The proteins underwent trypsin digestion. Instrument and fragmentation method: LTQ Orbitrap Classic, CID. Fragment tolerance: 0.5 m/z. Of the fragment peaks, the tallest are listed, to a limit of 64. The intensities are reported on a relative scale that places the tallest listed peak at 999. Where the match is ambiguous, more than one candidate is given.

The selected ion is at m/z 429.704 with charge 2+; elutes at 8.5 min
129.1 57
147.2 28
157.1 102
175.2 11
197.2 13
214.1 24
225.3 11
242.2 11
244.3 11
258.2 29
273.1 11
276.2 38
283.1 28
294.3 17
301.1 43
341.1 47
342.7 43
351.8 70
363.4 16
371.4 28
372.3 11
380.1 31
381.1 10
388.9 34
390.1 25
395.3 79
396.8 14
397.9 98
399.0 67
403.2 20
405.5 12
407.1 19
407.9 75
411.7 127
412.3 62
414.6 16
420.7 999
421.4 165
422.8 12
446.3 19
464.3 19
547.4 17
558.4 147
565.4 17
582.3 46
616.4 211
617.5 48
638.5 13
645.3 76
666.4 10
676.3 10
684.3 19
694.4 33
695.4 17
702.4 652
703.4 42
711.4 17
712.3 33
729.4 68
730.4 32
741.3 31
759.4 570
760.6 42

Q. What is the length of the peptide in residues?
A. Its length is 8 residues.

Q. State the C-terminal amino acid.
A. Lysine (K)

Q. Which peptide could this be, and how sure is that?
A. VGGSYTM[Oxidation]K
Estimated probability: 99%
Close rivals: none in contention

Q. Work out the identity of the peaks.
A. y1 147.2, y3 395.3, y4 558.4, y5 645.3, y6 702.4, y6++ 351.8, y7 759.4, b2 157.1, b3 214.1, b4 301.1, b7 712.3, y2-H2O 276.2, y7-H2O 741.3, b4-H2O 283.1, b7-H2O 694.4, precursor-H2O++ 420.7, b7-H2O iso1 695.4, y6 iso1 703.4, y7 iso1 760.6

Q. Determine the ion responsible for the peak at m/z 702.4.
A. The peak at m/z 702.4 is assigned to y6, which represents the last 6 residues (GSYTMK), charge 1+.

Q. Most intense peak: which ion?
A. m/z 420.7 corresponds to precursor-H2O++, i.e. the whole peptide after loss of water.